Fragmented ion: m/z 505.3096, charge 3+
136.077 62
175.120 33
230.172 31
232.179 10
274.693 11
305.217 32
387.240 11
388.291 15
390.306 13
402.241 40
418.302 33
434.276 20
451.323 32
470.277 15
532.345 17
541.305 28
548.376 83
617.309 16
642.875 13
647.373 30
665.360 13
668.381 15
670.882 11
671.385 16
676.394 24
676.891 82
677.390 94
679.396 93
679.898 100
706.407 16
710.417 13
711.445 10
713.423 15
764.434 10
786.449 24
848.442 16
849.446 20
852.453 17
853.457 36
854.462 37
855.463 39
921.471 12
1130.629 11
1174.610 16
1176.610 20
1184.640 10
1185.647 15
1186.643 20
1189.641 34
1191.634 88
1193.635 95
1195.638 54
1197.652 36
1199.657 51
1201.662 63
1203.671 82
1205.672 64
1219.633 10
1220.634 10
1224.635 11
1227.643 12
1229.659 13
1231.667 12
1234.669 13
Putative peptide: (tmtpro)-LNDRYPK(tmtpro)
Confidence: 99%
Close rivals: none close
PTMs: a TMTpro tag on the N-terminus and a TMTpro tag on K7
Molecular formula: C56[13C]14H114N14[15N]4O18
Calculated monoisotopic mass: 1512.8910 Da
Precursor error: +10.6 ppm
Intensity explained: 20%
Bond coverage: 6 of 6
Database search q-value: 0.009
Precursor neutral mass: 1512.907 Da
Peak labels: 548.376 [y2], 136.077 [immonium Y], 402.241 [b4++], 418.302 [b1], 451.323 [y1], 305.217 [cleaved tag], 647.373 [b3], 786.449 [b4-NH3], 434.276 [y4++], 532.345 [b2], 390.306 [a1], 274.693 [y2++], 711.445 [y3]

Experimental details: Material from Mus musculus was analysed. Experimental condition: run type: fraction series; material: hippocampus; fraction: 6. Enzyme used for proteolysis: trypsin. Instrument: Orbitrap Exploris 480; fragmentation: HCD.